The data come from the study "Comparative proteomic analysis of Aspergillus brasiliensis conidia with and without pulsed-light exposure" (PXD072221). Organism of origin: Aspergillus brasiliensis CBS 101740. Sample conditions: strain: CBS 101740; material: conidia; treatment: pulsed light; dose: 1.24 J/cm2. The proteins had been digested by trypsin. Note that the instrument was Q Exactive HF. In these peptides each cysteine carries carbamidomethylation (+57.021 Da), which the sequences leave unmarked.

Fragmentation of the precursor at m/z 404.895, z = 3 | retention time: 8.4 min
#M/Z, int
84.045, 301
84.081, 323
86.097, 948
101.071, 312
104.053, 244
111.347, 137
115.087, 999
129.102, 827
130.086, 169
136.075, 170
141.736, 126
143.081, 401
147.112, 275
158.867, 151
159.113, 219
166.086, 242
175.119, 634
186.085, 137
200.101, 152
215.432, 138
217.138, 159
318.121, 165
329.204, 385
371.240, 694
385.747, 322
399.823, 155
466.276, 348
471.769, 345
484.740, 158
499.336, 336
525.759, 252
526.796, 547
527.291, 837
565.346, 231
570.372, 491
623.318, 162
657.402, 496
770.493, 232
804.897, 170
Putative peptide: AAQGDLSAKPVR
Confidence: confident
Modified residues: none | Theoretical neutral mass: 1211.6622 Da | Bond coverage: 8 of 11 | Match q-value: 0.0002 | Source protein: Hyaluronan/mRNA-binding protein domain-containing protein (ASPBRDRAFT_51804, A0A1L9UWQ5) | Protein positions: 179-190 | Neutral mass: 1211.663 Da | Residues the ladder does not order: G4-D5, P10-V11
Peaks accounted for:
175.119,y1
371.240,y3
499.336,y4
570.372,y5
657.402,y6
329.204,y6^2+
770.493,y7
385.747,y7^2+
471.769,y9^2+
143.081,b2
526.796,y10-H2O^2+
527.291,y10-NH3^2+
115.087,a2
200.101,AQ internal
84.045,immonium Q-NH3
84.081,immonium K-NH3
86.097,immonium L/I
101.071,immonium Q